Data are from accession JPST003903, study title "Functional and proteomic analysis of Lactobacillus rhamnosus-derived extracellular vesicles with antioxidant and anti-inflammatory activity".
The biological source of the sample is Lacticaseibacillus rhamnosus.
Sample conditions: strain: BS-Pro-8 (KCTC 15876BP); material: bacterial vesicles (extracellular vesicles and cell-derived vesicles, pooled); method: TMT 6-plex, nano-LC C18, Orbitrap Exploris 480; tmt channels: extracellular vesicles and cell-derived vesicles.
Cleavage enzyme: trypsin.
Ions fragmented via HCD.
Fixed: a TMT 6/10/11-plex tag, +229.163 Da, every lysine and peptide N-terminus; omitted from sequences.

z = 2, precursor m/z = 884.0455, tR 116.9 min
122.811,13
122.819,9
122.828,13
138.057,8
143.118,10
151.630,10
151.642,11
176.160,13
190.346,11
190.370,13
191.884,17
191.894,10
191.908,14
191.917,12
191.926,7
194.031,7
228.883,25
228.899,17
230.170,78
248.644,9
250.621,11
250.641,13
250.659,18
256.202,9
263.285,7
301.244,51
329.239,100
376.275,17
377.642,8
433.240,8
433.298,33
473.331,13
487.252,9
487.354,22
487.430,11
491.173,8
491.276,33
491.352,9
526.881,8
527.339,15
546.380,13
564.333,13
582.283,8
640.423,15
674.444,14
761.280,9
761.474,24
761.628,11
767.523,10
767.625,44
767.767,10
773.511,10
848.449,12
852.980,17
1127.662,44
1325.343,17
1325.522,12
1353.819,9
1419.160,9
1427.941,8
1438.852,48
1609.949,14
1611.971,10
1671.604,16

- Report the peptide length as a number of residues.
  Residue count: 12.

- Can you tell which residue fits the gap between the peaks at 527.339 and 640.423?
  The gap comes to 113.084. The residue that fits is leucine or isoleucine (L/I), residue mass 113.084.

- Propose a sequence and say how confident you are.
  VPTLPEQVQIGK
Est. probability: 0.99

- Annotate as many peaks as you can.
  376.28 is y1, 433.30 is y2, 546.38 is y3, 674.44 is y4, 773.51 is y5, 1127.66 is y8, 564.33 is y8++, 1438.85 is y11, 329.24 is b1, 527.34 is b3, 640.42 is b4, 301.24 is a1, 230.17 is intact tag

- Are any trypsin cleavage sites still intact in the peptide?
  No.

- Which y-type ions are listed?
  y1, y2, y3, y4, y5, y8 and y11.

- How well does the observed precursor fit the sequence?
  The mass error is +3.2 ppm, as the calculated m/z is 884.0427.

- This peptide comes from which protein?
  Restriction endonuclease subunit S (HWN39_14650, A0A7Y7QIV3), residues 147 to 158 (shared; other genes: 1).